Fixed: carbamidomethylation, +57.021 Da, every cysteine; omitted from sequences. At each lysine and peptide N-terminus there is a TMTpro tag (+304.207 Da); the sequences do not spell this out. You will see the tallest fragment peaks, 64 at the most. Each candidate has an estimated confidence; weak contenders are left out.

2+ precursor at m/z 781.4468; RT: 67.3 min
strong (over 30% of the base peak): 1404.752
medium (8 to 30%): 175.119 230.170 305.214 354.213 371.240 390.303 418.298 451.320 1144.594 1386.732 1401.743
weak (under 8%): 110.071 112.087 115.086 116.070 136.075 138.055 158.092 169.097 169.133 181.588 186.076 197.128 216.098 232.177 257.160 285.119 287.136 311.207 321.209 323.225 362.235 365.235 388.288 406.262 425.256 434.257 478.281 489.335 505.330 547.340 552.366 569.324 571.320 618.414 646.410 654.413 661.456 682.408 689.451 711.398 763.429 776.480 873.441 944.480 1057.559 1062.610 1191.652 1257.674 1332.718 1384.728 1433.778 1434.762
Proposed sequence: ISLASSQAEPVR - very strong
Elemental formula: C61[13C]7H117N17[15N]2O22 | Theoretical neutral mass: 1560.8796 Da | Mass error: -0.4 ppm | Intensity explained: 37% | Source protein: Proliferation marker protein Ki-67 (Mki67, E9PVX6) | Location: 1940-1951 | Order taken from the database: S6-Q7, P10-V11
Fragment ions: 175.119 [y1] | 371.240 [y3] | 571.320 [y5] | 873.441 [y8] | 944.480 [y9] | 1057.559 [y10] | 1144.594 [y11] | 418.298 [b1] | 505.330 [b2] | 618.414 [b3] | 689.451 [b4] | 776.480 [b5] | 1062.610 [b8] | 1191.652 [b9] | 158.092 [y1-NH3] | 257.160 [y2-NH3] | 354.213 [y3-NH3] | 390.303 [a1] | 661.456 [a4] | 287.136 [SQA internal] | 112.087 [imm. R-NH3] | 305.214 [cleaved tag]

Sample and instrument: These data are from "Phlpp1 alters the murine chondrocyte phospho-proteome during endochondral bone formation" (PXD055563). The sample comes from Mus musculus. Sample conditions: material: chondrocytes; extract: total protein (unenriched); fraction: 06. Protein cleavage by trypsin. Tandem mass spectra were obtained on Orbitrap Fusion Lumos.